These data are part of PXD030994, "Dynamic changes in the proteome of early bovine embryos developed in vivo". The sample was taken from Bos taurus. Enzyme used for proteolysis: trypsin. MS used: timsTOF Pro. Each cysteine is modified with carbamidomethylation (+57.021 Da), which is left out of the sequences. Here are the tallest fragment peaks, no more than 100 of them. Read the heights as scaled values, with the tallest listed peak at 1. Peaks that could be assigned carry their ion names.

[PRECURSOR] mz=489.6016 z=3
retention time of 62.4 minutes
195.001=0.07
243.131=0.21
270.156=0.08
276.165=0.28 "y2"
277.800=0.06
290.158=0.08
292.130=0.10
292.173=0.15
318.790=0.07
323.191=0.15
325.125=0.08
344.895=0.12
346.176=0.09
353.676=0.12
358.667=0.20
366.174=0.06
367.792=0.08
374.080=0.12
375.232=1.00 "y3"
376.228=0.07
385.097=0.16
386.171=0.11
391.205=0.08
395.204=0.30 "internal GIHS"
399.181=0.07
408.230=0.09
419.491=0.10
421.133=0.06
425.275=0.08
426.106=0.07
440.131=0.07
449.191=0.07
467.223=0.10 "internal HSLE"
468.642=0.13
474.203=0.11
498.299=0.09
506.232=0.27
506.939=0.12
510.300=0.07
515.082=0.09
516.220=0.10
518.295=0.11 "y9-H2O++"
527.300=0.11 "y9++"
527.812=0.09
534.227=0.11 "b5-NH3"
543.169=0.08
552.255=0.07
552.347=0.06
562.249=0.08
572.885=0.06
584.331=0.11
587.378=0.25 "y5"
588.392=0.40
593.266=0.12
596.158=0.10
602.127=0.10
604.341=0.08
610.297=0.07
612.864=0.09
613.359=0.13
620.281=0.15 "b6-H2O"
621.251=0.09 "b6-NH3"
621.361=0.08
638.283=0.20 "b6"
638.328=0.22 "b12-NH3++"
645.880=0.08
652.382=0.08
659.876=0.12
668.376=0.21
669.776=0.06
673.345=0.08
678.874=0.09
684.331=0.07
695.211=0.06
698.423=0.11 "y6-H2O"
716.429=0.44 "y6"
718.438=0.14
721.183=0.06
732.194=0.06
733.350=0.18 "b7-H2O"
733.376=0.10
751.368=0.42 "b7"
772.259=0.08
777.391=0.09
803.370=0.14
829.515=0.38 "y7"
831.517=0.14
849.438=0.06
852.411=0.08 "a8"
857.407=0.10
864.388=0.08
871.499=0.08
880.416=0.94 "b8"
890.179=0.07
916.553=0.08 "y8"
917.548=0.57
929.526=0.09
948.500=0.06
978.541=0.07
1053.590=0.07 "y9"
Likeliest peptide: DQGIHSLEVLVTR (confidence 99%)
Mods: none; Calculated monoisotopic mass: 1465.7889 Da; Mass error: -4.0 ppm; Backbone bonds with an ion: 7 of 12; Order not fixed by the main ion series: D1-I4, V9-L10, T12-R13